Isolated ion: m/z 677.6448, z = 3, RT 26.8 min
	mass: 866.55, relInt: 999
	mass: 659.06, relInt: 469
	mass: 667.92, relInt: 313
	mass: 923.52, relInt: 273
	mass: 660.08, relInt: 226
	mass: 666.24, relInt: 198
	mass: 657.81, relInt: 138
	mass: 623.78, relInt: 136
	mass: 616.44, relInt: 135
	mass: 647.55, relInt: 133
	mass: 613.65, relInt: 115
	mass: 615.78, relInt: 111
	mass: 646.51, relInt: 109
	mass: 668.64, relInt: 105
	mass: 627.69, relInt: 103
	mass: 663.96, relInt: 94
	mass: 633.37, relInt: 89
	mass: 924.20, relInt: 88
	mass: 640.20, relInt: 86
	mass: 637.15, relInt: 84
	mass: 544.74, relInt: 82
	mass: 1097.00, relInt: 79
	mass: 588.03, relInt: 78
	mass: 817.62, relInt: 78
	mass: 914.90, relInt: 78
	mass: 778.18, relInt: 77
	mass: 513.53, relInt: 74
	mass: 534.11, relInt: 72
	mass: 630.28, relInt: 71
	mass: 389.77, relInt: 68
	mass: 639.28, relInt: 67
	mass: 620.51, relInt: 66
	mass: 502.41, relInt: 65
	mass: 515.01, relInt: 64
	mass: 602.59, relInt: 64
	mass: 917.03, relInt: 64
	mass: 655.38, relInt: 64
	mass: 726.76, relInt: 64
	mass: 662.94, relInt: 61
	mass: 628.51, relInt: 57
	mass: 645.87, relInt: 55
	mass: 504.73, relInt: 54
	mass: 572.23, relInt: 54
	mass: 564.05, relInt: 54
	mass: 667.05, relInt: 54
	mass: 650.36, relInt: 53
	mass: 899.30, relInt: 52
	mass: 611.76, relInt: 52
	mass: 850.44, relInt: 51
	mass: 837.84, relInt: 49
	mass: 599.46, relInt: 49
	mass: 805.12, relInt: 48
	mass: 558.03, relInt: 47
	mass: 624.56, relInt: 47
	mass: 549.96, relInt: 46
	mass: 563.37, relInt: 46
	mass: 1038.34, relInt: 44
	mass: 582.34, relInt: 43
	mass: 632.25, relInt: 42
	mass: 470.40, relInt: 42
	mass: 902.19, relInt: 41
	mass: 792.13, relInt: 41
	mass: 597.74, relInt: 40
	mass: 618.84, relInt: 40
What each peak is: b11^2 at 627.69, b6-NH3 at 637.15, y14^2 at 866.55, y15^2 at 923.52
Rank 1: ANNPEQNRLSEC[Propionamide]EEQAK
Posterior probability: 30%
Neutral mass: 2029.913 Da

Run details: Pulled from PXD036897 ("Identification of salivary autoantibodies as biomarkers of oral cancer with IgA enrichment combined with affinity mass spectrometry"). The sample was prepared from Homo sapiens. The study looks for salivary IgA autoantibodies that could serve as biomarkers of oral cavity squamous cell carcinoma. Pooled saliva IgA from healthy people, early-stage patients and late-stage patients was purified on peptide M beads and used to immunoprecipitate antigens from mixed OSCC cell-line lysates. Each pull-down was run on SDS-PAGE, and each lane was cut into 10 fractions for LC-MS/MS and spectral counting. Recorded for this sample: run type: fraction series; strain: OECM-1 and SCC4 cell lysate (mixed); material: antigens immunoprecipitated with salivary IgA; treatment: pull-down with pooled salivary IgA (peptide M beads); extract: SDS-PAGE in-gel tryptic digest; fraction: gel slice 03. The peptides come from proteins digested with trypsin. Note that the data were acquired on LTQ Orbitrap XL with CID fragmentation. Fragments were measured at unit resolution, so match them within 0.5 m/z.